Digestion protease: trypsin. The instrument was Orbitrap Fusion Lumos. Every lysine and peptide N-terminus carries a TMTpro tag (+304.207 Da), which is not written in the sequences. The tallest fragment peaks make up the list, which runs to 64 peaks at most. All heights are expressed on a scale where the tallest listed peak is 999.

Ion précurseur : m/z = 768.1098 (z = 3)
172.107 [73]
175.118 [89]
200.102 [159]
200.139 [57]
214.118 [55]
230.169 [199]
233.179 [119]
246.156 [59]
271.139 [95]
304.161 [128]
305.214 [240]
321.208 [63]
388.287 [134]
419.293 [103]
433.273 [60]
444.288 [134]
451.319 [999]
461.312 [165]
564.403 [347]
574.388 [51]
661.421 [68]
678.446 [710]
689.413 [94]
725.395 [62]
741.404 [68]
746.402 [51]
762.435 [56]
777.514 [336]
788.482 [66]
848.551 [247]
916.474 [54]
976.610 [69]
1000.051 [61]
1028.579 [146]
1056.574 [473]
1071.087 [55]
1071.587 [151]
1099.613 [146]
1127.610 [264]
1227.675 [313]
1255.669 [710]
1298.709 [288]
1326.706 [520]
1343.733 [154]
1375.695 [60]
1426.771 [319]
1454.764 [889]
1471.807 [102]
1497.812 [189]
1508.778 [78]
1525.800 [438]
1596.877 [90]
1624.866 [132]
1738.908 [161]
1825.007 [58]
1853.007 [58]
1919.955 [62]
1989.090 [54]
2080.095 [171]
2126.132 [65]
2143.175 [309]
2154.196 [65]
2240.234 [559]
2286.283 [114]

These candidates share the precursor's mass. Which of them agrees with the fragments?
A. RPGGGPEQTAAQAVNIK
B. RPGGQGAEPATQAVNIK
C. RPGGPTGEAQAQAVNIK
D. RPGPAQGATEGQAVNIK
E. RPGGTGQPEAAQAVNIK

C, that is, RPGGPTGEAQAQAVNIK. Matched ions (b and y): 13 for A, 12 for B, 15 for C, 12 for D and 13 for E.

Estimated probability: 0.99
Identified fragments: 172.107 (int(AQ-CO)), 200.102 (int(AQ)), 214.118 (int(VN)), 271.139 (int(AQA)), 305.214 (cleaved tag), 451.319 (y1), 461.312 (b1), 564.403 (y2), 661.421 (y3-NH3), 678.446 (y3), 762.435 (precursor-NH3^3+), 777.514 (y4), 848.551 (y5), 976.610 (y6), 1028.579 (a8), 1056.574 (b8), 1099.613 (a9), 1127.610 (b9), 1227.675 (a10), 1255.669 (b10), 1298.709 (a11), 1326.706 (b11), 1426.771 (a12), 1454.764 (b12), 1497.812 (a13), 1508.778 (b13-NH3), 1525.800 (b13), 1596.877 (a14), 1624.866 (b14), 1738.908 (b15)